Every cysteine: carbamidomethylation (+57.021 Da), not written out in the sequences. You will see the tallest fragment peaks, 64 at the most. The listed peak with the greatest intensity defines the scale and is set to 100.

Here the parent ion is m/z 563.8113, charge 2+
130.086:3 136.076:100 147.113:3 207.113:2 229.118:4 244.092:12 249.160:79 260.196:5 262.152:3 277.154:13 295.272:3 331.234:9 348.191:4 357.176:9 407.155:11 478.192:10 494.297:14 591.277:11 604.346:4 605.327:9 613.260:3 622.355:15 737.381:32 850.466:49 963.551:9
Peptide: YLLDQYALK - high, 99%
Modified residues: none | Error: +0.9 ppm | Explained intensity: 94% | Cleavages seen: 8 of 8 | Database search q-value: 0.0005 | Species: Mus musculus | Observed mass: 1125.608 Da
Matched peaks:
130.09	y1-NH3
136.08	immonium Y
147.11	y1
229.12	internal-LD
244.09	internal-DQ
249.16	a2
260.20	y2
277.15	b2
331.23	y3
348.19	internal-YAL
357.18	internal-LDQ
407.16	internal-DQY
478.19	internal-DQYA
494.30	y4
605.33	y5-NH3
622.36	y5
737.38	y6
850.47	y7
963.55	y8

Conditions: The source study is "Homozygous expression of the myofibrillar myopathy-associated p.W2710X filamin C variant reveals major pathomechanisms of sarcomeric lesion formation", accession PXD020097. Sample species: Mus musculus. Experimental condition: material: soleus muscle fiber sarcoplasm, laser-microdissected; extract: tryptic digest. Protease used: trypsin. Spectra were acquired on Q Exactive.